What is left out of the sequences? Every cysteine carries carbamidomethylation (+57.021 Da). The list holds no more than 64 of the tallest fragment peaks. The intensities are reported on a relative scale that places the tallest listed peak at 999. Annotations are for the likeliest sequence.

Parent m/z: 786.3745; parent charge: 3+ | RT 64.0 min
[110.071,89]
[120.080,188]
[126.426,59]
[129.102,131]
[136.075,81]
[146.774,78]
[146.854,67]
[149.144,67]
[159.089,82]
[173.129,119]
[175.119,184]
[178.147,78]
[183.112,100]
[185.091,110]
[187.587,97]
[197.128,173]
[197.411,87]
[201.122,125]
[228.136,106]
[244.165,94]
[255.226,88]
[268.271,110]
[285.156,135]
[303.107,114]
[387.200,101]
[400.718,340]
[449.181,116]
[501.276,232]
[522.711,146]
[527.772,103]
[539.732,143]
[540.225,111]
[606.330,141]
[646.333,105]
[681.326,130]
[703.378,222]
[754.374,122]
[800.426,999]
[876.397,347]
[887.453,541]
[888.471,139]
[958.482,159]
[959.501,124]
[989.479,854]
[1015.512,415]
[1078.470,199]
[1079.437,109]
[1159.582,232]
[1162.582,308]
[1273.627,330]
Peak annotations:
immonium H 110.071
immonium F 120.080
int(LS-CO) 173.129
y1 175.119
int(LS-H2O) 183.112
int(SP) 185.091
int(LS) 201.122
int(NL) 228.136
y8 2+ 400.718
y5-H2O 501.276
b10-H2O 2+ 539.732
b10-NH3 2+ 540.225
y6 606.330
y7 703.378
y8 800.426
b17 2+ 876.397
y9 887.453
y10 958.482
y11 1015.512
b10-H2O 1078.470
b10-NH3 1079.437
y12 1162.582
What it could be:
1. QASHEDNNLSVFGASPPSSVASR, 90%
PTMs: none | Calculated mass: 2356.1044 Da | Error: -1.1 ppm | Intensity explained: 57% | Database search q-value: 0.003 | Measured neutral mass: 2356.102 Da | Residues the ladder does not order: Q1-V11, S18-S22

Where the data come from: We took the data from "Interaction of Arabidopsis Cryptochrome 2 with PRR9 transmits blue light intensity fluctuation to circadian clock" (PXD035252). The sample was sourced from Arabidopsis thaliana. The sample: genotype: PRR9:PRR9-GFP transgenic; material: seedlings; treatment: blue light 40 µmol m-2 s-1; time: 5 h blue light from ZT0 (ZT5); medium: MS medium with 3% sucrose; extract: GFP-Trap immunoprecipitation of PRR9-GFP, on-bead trypsin digest. The proteins had been digested by trypsin. Run on Orbitrap Fusion Lumos, fragmented with HCD.